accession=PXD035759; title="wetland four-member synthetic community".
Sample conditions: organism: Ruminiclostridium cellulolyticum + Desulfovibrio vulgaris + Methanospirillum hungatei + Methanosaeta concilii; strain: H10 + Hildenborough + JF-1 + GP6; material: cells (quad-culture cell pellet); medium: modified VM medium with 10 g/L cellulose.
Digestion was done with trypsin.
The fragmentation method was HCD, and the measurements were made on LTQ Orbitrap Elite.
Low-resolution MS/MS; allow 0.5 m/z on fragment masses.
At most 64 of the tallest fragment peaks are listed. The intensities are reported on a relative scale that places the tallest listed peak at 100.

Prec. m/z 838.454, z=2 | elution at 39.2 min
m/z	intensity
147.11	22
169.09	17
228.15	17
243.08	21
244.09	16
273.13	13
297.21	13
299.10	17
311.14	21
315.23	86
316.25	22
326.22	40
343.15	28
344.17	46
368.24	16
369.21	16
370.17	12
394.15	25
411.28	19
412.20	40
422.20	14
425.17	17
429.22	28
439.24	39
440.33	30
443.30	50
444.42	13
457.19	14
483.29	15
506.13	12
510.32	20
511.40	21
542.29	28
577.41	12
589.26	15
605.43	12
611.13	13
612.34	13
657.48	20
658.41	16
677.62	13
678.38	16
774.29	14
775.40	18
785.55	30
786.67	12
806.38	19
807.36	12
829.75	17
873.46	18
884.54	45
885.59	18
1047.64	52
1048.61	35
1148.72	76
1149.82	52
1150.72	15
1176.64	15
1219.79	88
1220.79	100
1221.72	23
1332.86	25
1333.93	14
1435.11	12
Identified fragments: 1219.79 (y11), 315.23 (y3), 1148.72 (y10), 1047.64 (y9), 1149.82 (y10 isotope), 443.30 (y4), 344.17 (b4), 884.54 (y8), 326.22 (b4-H2O), 439.24 (b5-H2O), 1048.61 (y9 isotope), 785.55 (y7), 542.29 (y5), 429.22 (a5), 1332.86 (y12), 147.11 (y1), 511.40 (b6-NH3), 243.08 (b3), 510.32 (b6-H2O), 657.48 (y6), 775.40 (b8-NH3), 873.46 (b9-H2O), 885.59 (y8 isotope), 829.75 (p-H2O^2+), 1333.93 (y12 isotope), 457.19 (b5), 444.42 (y4 isotope), 297.21 (y3-H2O), 786.67 (y7 isotope)
Leading candidate: AGNTLATYVQDVKPAK
Reliability: near certain, 99%
Modified residues: none; Chemical formula: C74H122N20O24; Calculated mass: 1674.8941 Da; Explained intensity: 58%; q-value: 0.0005; Protein match: SLH domain-containing protein (Ccel_3398, B8I1Q1); Organism: Ruminiclostridium cellulolyticum; Measured neutral mass: 1674.893 Da; Stretches of unproven order: A1-N3, P14-A15